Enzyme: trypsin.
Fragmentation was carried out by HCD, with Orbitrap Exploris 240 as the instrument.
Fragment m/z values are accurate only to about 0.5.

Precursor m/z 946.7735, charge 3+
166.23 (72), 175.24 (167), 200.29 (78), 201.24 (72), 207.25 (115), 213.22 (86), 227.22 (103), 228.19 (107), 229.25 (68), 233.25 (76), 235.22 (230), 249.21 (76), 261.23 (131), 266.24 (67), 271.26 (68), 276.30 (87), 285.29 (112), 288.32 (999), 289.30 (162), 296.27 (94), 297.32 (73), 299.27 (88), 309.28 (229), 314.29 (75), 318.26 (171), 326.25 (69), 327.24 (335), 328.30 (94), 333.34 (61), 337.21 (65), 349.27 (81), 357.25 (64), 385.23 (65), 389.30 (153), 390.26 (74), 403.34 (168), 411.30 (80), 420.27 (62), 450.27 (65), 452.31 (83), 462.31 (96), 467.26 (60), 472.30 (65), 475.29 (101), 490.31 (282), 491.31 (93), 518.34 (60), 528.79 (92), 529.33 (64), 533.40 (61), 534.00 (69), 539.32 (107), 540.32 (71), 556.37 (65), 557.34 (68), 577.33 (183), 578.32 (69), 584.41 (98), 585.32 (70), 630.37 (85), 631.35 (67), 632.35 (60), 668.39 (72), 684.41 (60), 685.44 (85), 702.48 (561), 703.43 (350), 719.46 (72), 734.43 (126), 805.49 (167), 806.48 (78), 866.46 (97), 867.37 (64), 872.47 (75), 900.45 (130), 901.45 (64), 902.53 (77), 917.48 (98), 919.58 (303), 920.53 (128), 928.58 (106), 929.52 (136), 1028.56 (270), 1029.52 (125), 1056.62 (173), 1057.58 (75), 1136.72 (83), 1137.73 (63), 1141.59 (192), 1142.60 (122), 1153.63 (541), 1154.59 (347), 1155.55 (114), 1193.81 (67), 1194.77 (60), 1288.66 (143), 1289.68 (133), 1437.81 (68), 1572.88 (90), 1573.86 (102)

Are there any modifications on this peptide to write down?
Yes. Modification(s): cyclisation to pyroglutamate on the N-terminus.

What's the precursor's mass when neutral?
2837.299 Da, found by subtracting 1.00728 from the m/z and multiplying the difference by 3.

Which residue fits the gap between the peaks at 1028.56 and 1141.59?
A difference of 113.03 is observed; it matches leucine or isoleucine (L/I), residue mass 113.08.

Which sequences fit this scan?
(pyro)-QSQYSDAHQLFLGNLPHNASEDDLR
Posterior probability: 99%
Alternative assignments: n/a

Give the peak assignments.
175.24 [y1+]; 288.32 [y2+]; 403.34 [y3+]; 518.34 [y4+]; 734.43 [y6+]; 805.49 [y7+]; 919.58 [y8+]; 1056.62 [y9+]; 528.79 [y9++]; 1153.63 [y10+]; 1437.81 [y13+]; 719.46 [y13++]; 327.24 [b3+]; 490.31 [b4+]; 577.33 [b5+]; 900.45 [b8+]; 1028.56 [b9+]; 1141.59 [b10+]; 1288.66 [b11+]; 1572.88 [b14+]; 702.48 [b19+++]; 271.26 [y2-NH3+]; 385.23 [y3-H2O+]; 630.37 [y5-NH3+]; 902.53 [y8-NH3+]; 309.28 [b3-H2O+]; 472.30 [b4-H2O+]; 299.27 [a3+]; 462.31 [a4+]; 872.47 [a8+]; 491.31 [b4+ isotope]; 578.32 [b5+ isotope]; 806.48 [y7+ isotope]; 920.53 [y8+ isotope]; 1029.52 [b9+ isotope]; 1057.58 [y9+ isotope]; 1142.60 [b10+ isotope]; 1154.59 [y10+ isotope]; 1289.68 [b11+ isotope]; 1573.86 [b14+ isotope]